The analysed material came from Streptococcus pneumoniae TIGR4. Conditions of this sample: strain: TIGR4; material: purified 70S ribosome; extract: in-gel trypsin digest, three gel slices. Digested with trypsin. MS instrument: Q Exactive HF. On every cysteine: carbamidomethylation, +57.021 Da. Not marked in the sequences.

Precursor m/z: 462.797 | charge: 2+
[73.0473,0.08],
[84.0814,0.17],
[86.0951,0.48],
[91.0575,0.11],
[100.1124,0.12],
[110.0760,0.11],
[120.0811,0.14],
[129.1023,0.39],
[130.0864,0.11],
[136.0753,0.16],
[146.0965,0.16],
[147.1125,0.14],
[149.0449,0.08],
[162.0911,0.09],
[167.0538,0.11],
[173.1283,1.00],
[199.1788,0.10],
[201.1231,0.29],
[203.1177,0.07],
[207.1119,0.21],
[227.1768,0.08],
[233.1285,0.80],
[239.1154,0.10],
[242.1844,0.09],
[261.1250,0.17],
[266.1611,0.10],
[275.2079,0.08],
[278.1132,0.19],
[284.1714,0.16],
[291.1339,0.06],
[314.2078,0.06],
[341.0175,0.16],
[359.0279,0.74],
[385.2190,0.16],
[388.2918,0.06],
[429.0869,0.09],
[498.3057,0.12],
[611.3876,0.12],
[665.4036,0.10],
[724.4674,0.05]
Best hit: SIILITHK [99%]
Modified residues: none | Molecular formula: C43H77N11O11 | Calculated mass: 923.5804 Da | Bonds covered: 6 of 7 | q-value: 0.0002 | Source protein: Sugar ABC transporter, ATP-binding protein (SP_0846, A0A0H2UPF8) | Location: 194-201 | Neutral mass: 923.579 Da | Order not shown by the fragments: S1-I2
Explained peaks: imm. K-NH3 (84.0814), imm. L/I (86.0951), y1-H2O+ (129.1023), y1-NH3+ (130.0864), y1+ (147.1125), a2+ (173.1283), b2+ (201.1231), y2-H2O+ (266.1611), y2+ (284.1714), b3+ (314.2078), y3+ (385.2190), y4+ (498.3057), y5+ (611.3876), y6+ (724.4674)